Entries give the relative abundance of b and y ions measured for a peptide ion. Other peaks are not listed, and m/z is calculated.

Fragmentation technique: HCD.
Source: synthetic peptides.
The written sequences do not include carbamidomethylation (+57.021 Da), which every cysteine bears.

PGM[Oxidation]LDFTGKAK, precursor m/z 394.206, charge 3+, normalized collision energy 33
147.113 | 0.49 y1 / 155.081 | 0.23 b2 / 202.137 | 0.04 y4^2 /
218.150 | 0.42 y2 / 252.661 | 0.13 y5^2 / 302.117 | 0.80 b3 /
326.195 | 0.07 y6^2 / 346.245 | 0.13 y3 / 383.708 | 0.02 y7^2 /
403.266 | 1.00 y4 / 415.201 | 0.39 b4 / 440.250 | 0.02 y8^2 /
504.314 | 0.83 y5 / 517.752 | 0.02 b10^2 / 530.228 | 0.76 b5 /
542.279 | 0.02 y10^2 / 651.382 | 0.20 y6 / 677.296 | 0.04 b6 /
766.409 | 0.12 y7 / 879.493 | 0.07 y8

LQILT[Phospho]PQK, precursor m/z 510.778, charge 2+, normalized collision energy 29
147.113 | 0.25 y1 / 242.150 | 1.00 b2 / 275.171 | 0.16 y2 /
355.234 | 0.09 b3 / 372.224 | 0.51 y3 / 390.207 | 0.10 y6^2 /
553.238 | 0.08 y4 / 666.322 | 0.28 y5 / 779.406 | 1.00 y6 /
874.443 | 0.07 b7

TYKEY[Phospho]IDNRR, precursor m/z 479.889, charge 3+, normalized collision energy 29
175.119 | 0.05 y1 / 223.135 | 0.48 y3^2 / 265.118 | 0.05 b2 /
280.649 | 0.02 y4^2 / 337.191 | 0.01 y5^2 / 445.263 | 0.06 y3 /
458.705 | 0.10 y6^2 / 522.256 | 0.02 b4 / 523.227 | 0.37 y7^2 /
560.290 | 0.01 y4 / 587.274 | 1.00 y8^2 / 668.806 | 0.14 y9^2 /
765.286 | 0.01 b5 / 916.404 | 0.02 y6 / 993.396 | 0.06 b7 /
1045.446 | 0.02 y7

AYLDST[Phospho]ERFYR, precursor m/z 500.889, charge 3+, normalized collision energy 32
175.119 | 0.46 y1 / 235.108 | 0.80 b2 / 243.129 | 0.31 y3^2 /
321.180 | 0.21 y4^2 / 338.182 | 0.11 y2 / 385.701 | 0.93 y5^2 /
485.251 | 0.21 y3 / 577.237 | 0.62 y8^2 / 633.779 | 1.00 y9^2

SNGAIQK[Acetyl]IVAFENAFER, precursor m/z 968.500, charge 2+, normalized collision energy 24
259.104 | 0.06 b3 / 330.141 | 0.23 b4 / 443.225 | 0.13 b5 /
451.230 | 0.06 y3 / 522.267 | 0.05 y4 / 636.310 | 0.14 y5 /
741.389 | 0.28 b7 / 747.391 | 0.17 y12^2 / 765.353 | 0.32 y6 /
803.933 | 0.07 y13^2 / 854.473 | 0.27 b8 / 912.421 | 0.60 y7 /
953.541 | 0.23 b9 / 983.458 | 0.96 y8 / 1024.579 | 0.13 b10 /
1082.526 | 1.00 y9 / 1171.647 | 0.05 b11 / 1195.611 | 0.61 y10 /
1365.716 | 0.40 y11 / 1493.775 | 0.41 y12

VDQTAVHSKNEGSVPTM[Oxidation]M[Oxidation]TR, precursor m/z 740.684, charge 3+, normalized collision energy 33
175.119 | 0.02 y1 / 212.105 | 0.02 y3^2 / 215.103 | 0.12 b2 /
343.161 | 0.11 b3 / 384.673 | 0.52 y6^2 / 423.202 | 0.02 y3 /
434.207 | 0.03 y7^2 / 444.209 | 0.06 b4 / 506.234 | 0.03 y9^2 /
515.246 | 0.09 b5 / 540.775 | 0.03 b10^2 / 570.237 | 0.03 y4 /
605.297 | 0.06 b11^2 / 614.314 | 0.05 b6 / 633.807 | 0.03 b12^2 /
671.285 | 0.08 y5 / 677.323 | 0.10 b13^2 / 691.824 | 0.02 y12^2 /
726.857 | 0.08 b14^2 / 735.340 | 0.06 y13^2 / 751.373 | 0.07 b7 /
768.338 | 1.00 y6 / 803.869 | 0.10 y14^2 / 838.405 | 0.03 b8 /
853.403 | 0.06 y15^2 / 867.406 | 0.09 y7 / 888.922 | 0.06 y16^2 /
939.446 | 0.08 y17^2 / 954.438 | 0.05 y8 / 966.500 | 0.03 b9 /
1003.475 | 0.02 y18^2 / 1011.460 | 0.10 y9 / 1060.989 | 0.04 y19^2 /
1140.502 | 0.02 y10 / 1209.586 | 0.02 b11 / 1254.545 | 0.03 y11 /
1353.639 | 0.04 b13 / 1452.708 | 0.04 b14

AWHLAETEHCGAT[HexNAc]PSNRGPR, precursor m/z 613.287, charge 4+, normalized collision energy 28
258.124 | 0.17 b2 / 392.215 | 0.06 y7^2 / 395.183 | 0.66 b3 /
504.904 | 0.28 y12^3 / 508.267 | 0.15 b4 / 538.251 | 0.09 b9^2 /
579.304 | 0.04 b5 / 581.601 | 0.16 y14^3 / 608.307 | 0.32 y10^2 /
624.615 | 0.11 y15^3 / 648.294 | 0.66 y16^3 / 685.989 | 0.85 y17^3 /
688.323 | 0.53 y11^2 / 708.346 | 0.05 b6 / 731.675 | 1.00 y18^3 /
756.852 | 0.15 y12^2 / 821.374 | 0.04 y13^2 / 871.897 | 0.14 y14^2 /
936.419 | 0.05 y15^2 / 938.437 | 0.03 b8 / 971.937 | 0.17 y16^2 /
1028.479 | 0.06 y17^2

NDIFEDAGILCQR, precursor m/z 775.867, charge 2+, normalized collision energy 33
175.119 | 0.10 y1 / 230.077 | 1.00 b2 / 303.178 | 0.07 y2 /
343.161 | 0.80 b3 / 463.208 | 0.25 y3 / 490.230 | 0.05 b4 /
576.292 | 0.40 y4 / 619.272 | 0.02 b5 / 689.376 | 0.11 y5 /
734.299 | 0.01 b6 / 746.398 | 0.49 y6 / 817.435 | 0.53 y7 /
862.358 | 0.02 b8 / 932.462 | 0.47 y8 / 1061.504 | 0.52 y9 /
1208.573 | 0.90 y10 / 1321.657 | 0.07 y11